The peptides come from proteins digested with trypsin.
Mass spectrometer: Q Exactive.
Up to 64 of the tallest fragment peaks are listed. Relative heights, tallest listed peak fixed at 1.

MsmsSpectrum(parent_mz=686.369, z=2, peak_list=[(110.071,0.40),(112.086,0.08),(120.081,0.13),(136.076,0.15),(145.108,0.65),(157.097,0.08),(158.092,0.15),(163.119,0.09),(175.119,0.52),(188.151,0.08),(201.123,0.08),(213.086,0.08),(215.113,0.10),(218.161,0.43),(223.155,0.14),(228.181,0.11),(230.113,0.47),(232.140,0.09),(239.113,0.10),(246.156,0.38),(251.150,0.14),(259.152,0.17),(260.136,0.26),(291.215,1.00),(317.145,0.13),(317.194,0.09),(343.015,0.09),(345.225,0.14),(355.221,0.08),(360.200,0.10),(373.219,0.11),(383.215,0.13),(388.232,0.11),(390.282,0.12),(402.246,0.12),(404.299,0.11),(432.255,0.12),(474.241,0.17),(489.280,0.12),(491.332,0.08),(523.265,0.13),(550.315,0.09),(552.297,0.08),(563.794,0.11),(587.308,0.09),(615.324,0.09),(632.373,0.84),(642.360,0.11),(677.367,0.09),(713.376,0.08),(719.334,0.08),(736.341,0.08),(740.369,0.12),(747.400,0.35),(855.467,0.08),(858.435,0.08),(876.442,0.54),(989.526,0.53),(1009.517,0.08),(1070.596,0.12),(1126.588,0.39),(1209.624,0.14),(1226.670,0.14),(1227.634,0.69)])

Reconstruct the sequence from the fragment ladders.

The neutral mass calculated from the precursor m/z 686.369 and charge 2+ is 1370.723 Da.

The y series is read from the C-terminus and starts from water plus a proton (19.018):
y1 175.119: +156.101 = R
y2 232.140: +57.021 = G
y3 345.225: +113.085 = L/I
y4 432.255: +87.030 = S
y6 632.373: +200.118 = a gap that may be L/I + S, or T + V (this step gives no order)
y7 747.400: +115.027 = D
y8 876.442: +129.042 = E
y9 989.526: +113.084 = L/I
y10 1126.588: +137.062 = H
Whole peptide (MH+) minus the last y ion: 245.14 = T with the terminal +144.10

From a start of one proton (1.007), the b ions read from the N-terminal end:
b1 246.156: +245.149 = T with the terminal +144.10
b2 383.215: +137.059 = H
b 740.369: +357.154 = residues left unassigned

That gives [iTRAQ4plex]-THLED[200.118]SLGR; these steps do not settle the rest. L = Leu or Ile.

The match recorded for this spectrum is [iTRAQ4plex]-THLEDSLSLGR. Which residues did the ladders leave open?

SL accounts for the 200.118 gap (calc. 200.116).
Peptide mass: 1370.728 Da (calculated).

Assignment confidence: confident, 99%
Peak identities: 110.071: immonium H | 112.086: immonium R-NH3 | 145.108: whole tag | 158.092: y1-NH3 | 175.119: y1 | 201.123: int SL | 215.113: y2-NH3 | 218.161: a1 | 223.155: int HL-CO | 232.140: y2 | 246.156: b1 | 251.150: int HL | 345.225: y3 | 355.221: a2 | 383.215: b2 | 432.255: y4 | 563.794: y10++ | 632.373: y6 | 677.367: parent-H2O++ | 740.369: b5 | 747.400: y7 | 858.435: y8-H2O | 876.442: y8 | 989.526: y9 | 1009.517: b8-H2O | 1126.588: y10